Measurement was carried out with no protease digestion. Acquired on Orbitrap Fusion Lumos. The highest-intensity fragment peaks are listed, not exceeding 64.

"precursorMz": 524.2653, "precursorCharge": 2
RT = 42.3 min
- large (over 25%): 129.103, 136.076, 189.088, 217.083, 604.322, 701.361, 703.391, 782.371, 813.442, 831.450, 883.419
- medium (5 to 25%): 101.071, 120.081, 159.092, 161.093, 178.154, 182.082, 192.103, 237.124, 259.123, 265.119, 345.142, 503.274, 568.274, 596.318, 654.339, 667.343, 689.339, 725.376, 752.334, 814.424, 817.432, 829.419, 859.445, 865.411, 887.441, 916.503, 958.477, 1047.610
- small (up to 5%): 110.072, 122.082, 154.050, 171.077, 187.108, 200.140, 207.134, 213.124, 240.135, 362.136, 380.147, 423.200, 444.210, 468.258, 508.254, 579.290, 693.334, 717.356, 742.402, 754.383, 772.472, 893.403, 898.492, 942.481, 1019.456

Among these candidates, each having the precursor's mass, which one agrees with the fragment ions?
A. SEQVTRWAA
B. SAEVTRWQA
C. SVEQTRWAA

A, i.e. SEQVTRWAA. Ion matches (b and y): 11 for A, 1 for B and 8 for C.

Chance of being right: 99%
Ions assigned: 101.071: imm. Q; 159.092: imm. W; 161.093: y2; 189.088: a2; 217.083: b2; 345.142: b3; 444.210: b4; 503.274: y4; 604.322: y5; 701.361: b6; 703.391: y6; 813.442: y7-H2O; 814.424: y7-NH3; 831.450: y7; 859.445: a7; 887.441: b7; 942.481: y8-H2O; 958.477: b8